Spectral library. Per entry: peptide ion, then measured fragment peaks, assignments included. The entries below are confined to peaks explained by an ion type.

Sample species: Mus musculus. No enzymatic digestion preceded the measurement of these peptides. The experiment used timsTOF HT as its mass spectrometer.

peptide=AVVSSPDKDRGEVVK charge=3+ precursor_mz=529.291
472.589	8	y13(3+)
571.813	51	y10(2+)
606.327	9	y11-18(2+)
621.310	6	b12(2+)
649.838	10	y12-18(2+)
658.844	100	y12(2+)
699.375	10	y13-18(2+)
708.379	86	y13(2+)
930.539	5	y8
Assignment confidence: 99%

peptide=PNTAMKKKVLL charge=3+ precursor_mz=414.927
364.778	38	y6(2+)
384.189	87	b4
409.251	36	prec-17(3+)
430.291	53	y7(2+)
450.251	65	b8(2+)
472.347	81	y4
516.336	39	y9(2+)
573.362	100	y10(2+)
Assignment confidence: 98%

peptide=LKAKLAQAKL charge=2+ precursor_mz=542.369
296.200	15	b3-17
313.223	14	b3
328.197	9	internal QAK
331.237	10	y3
441.318	9	b4
442.265	7	y4-17
468.306	9	b9-17(2+)
476.823	9	b9(2+)
477.310	7	y9-17(2+)
485.824	58	y9(2+)
530.328	11	y5
625.448	10	b6
643.415	14	y6
736.482	10	b7-17
753.501	57	b7
771.507	32	y7
807.508	8	b8-17
824.534	48	b8
825.524	9	y8-17
842.549	100	y8
970.644	12	y9
Assignment confidence: 99%

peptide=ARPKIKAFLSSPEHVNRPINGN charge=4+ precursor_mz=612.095
347.741	35	b6(2+)
374.747	10	b7-17(2+)
383.259	43	b7(2+)
453.292	43	b4
456.796	12	b8(2+)
502.258	13	y9-17(2+)
510.771	43	y9(2+)
513.334	40	b9(2+)
521.631	36	b14(3+)
538.382	38	a5
556.846	10	b10(2+)
566.380	56	b5
591.362	21	b11-18(2+)
600.362	20	b11(2+)
607.589	13	prec-18(4+)
607.836	96	prec-17(4+)
608.088	96	prec-17(4+) 13C
615.308	15	y11-17(2+)
623.818	30	y11(2+)
644.705	10	b17(3+)
667.335	14	y12(2+)
670.366	10	y6
694.472	37	b6
702.340	32	y13-17(2+)
710.850	54	y13(2+)
713.414	100	b13(2+)
758.388	11	y14-18(2+)
758.879	12	y14-17(2+)
767.376	11	y7-17
767.392	52	y14(2+)
784.404	72	y7
840.930	35	y15(2+)
866.448	17	y8-17
876.444	54	y16(2+)
883.475	62	y8
1020.536	15	y9
1246.642	13	y11
Assignment confidence: 99%